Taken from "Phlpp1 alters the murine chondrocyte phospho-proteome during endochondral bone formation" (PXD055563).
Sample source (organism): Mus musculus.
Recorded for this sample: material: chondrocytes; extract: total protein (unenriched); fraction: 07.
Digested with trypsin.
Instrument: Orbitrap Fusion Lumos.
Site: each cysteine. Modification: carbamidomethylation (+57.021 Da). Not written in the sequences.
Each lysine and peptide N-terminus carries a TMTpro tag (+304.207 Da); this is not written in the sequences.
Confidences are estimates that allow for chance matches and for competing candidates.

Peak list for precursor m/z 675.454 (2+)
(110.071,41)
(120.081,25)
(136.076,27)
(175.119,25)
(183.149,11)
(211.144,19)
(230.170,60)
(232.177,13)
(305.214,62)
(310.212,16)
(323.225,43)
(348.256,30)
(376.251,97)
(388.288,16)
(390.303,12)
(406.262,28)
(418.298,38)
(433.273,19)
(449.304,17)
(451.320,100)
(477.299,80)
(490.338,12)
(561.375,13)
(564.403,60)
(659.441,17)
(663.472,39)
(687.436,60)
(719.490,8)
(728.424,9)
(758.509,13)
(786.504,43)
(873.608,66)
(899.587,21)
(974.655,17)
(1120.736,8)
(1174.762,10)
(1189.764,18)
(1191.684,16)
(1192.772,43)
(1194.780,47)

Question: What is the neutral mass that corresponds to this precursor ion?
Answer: With 1.00728 as the proton mass, (m/z − 1.00728) × 2 = 1348.893 Da.

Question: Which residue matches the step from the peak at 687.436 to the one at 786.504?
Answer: The step is 99.068; valine (V) has residue mass 99.068 and matches it.

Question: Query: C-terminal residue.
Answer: Lysine, i.e. K.

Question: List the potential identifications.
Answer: ATPLVLK
Est. probability: 95%
Not ruled out: none found

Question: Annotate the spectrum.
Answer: 183.149 -> int PL-CO; 211.144 -> int PL; 305.214 -> whole tag; 310.212 -> int PLV; 348.256 -> a1; 376.251 -> b1; 449.304 -> a2; 451.320 -> y1; 477.299 -> b2; 564.403 -> y2; 659.441 -> a4; 663.472 -> y3; 687.436 -> b4; 758.509 -> a5; 786.504 -> b5; 873.608 -> y5; 899.587 -> b6; 974.655 -> y6

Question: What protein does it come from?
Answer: Ectonucleoside triphosphate diphosphohydrolase 6 (Entpd6, Q3U0P5), residues 146 to 152.

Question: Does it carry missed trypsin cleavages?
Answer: There are none.